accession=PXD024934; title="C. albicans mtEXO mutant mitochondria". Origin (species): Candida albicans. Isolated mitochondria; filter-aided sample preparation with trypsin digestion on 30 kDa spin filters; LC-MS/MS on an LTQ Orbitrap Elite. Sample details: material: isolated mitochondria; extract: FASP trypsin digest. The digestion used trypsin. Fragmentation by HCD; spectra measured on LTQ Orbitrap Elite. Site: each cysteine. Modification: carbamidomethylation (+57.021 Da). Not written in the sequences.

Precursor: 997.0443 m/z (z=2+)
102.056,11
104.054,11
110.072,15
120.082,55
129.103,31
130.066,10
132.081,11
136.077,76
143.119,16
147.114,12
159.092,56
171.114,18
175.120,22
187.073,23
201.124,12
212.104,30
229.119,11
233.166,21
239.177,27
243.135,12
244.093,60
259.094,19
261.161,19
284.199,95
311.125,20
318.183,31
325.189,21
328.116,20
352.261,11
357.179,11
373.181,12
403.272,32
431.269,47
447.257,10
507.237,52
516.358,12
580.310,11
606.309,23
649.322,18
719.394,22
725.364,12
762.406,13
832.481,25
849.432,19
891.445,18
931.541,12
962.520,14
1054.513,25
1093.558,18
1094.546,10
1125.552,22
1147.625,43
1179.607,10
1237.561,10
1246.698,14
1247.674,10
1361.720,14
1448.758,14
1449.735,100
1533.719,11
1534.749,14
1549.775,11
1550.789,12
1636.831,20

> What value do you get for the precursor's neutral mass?
In daltons, 1992.074, from (m/z − 1.00728) × 2.

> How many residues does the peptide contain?
A total of 18 residues.

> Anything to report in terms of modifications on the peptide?
No modification to report.

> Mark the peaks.
102.056 -> imm E, 120.082 -> imm F, 129.103 -> y1-H2O, 136.077 -> imm Y, 143.119 -> a2, 147.114 -> y1, 171.114 -> b2, 284.199 -> b3, 325.189 -> LPN internal, 403.272 -> a4, 431.269 -> b4, 447.257 -> y4, 649.322 -> y6, 725.364 -> y13^2, 762.406 -> y7, 891.445 -> y8, 1054.513 -> y9, 1125.552 -> y10, 1449.735 -> y13

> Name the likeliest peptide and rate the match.
GLIFLPNLAYELSDSNVK, probability 0.99
Another precursor seems to contribute: DAGLSTSDVSEVILVGGMSR (2+, m/z 997.00): 175.120 -> y1, 187.073 -> b2, 244.093 -> b3, 357.179 -> b4, 507.237 -> y5, 606.309 -> y6, 719.394 -> y7, 832.481 -> y8, 931.541 -> y9, 1147.625 -> y11, 1246.698 -> y12, 1361.720 -> y13, 1448.758 -> y14, 1636.831 -> y16